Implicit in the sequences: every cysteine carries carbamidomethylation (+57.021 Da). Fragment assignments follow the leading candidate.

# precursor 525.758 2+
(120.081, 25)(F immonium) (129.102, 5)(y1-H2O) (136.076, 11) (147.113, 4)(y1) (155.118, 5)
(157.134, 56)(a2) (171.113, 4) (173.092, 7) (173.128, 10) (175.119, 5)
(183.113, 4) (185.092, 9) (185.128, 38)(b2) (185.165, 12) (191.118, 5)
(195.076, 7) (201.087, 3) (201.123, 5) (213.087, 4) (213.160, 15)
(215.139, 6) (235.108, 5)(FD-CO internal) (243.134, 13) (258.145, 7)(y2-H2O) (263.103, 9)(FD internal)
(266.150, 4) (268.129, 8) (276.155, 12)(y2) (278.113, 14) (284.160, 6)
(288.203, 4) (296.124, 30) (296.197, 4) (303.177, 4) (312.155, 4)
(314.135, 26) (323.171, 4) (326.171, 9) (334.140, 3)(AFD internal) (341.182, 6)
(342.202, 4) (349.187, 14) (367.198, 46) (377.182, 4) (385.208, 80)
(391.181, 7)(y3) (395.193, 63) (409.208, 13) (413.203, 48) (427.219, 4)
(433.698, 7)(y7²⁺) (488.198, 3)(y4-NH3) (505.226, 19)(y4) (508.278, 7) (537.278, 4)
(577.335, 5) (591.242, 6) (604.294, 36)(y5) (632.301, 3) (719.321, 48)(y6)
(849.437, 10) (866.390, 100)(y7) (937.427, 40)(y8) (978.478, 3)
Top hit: LAFDVNDEK
Conf.: 0.99
PTMs: none
Molecular formula: C46H71N11O17
Theoretical neutral mass: 1049.5029 Da
Organism: Homo sapiens
Measured neutral mass: 1049.501 Da
Peptide ends: one end was not made by the enzyme

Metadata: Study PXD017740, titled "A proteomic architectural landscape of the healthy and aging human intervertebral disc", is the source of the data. The sample was obtained from Homo sapiens. Spatial proteomics of human lumbar intervertebral discs from a young and an aged cadaver, sampling 11 locations (outer and inner annulus fibrosus, nucleus pulposus and transition zone) across three disc levels to build a reference proteome and describe age-related changes. Conditions of this sample: material: intervertebral disc; extract: 4M guanidine hydrochloride extract, tryptic peptides; fraction: high pH reversed-phase fraction 2. enzyme=trypsin. Acquisition: HCD on Orbitrap Fusion Lumos.